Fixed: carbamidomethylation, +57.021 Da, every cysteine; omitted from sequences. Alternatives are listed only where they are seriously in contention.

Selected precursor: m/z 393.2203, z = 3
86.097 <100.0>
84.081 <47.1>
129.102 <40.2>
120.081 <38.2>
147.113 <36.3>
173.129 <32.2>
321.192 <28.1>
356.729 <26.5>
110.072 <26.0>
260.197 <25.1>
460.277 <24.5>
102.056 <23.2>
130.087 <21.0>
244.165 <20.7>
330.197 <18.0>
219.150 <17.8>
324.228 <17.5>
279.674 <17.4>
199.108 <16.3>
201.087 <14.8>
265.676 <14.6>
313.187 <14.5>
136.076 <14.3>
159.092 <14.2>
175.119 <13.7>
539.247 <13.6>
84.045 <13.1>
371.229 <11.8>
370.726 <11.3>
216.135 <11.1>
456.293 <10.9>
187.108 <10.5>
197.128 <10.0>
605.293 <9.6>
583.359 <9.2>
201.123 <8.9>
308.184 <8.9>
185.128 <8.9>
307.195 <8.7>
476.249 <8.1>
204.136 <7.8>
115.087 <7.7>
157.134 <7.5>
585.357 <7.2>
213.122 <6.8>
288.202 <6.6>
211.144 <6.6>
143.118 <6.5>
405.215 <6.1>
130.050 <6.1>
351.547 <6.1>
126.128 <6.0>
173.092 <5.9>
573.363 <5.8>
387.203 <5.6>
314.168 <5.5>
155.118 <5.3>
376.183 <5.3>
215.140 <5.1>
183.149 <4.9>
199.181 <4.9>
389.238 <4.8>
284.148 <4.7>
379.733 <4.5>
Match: KFEAEIAELK (prob. 99%)
PTMs: none
Calculated mass: 1176.6390 Da
Bonds covered: 7 of 9
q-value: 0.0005
Protein: DUF4476 domain-containing protein (CELE_R148.3, Q8ITY8)
Observed mass: 1176.639 Da
Annotation: 147.113 (y1) | 260.197 (y2) | 389.238 (y3) | 460.277 (y4) | 573.363 (y5) | 405.215 (b3) | 476.249 (b4) | 605.293 (b5) | 129.102 (y1-H2O) | 130.087 (y1-NH3) | 371.229 (y3-H2O) | 387.203 (b3-H2O) | 84.045 (imm. E-H2O) | 84.081 (imm. K-NH3) | 86.097 (imm. L/I) | 102.056 (imm. E) | 120.081 (imm. F)

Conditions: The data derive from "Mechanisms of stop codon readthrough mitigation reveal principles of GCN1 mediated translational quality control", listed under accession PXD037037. The study covers Caenorhabditis elegans and Homo sapiens. Proteolysis was carried out with trypsin. Note that the data were acquired on Q Exactive HF with HCD fragmentation.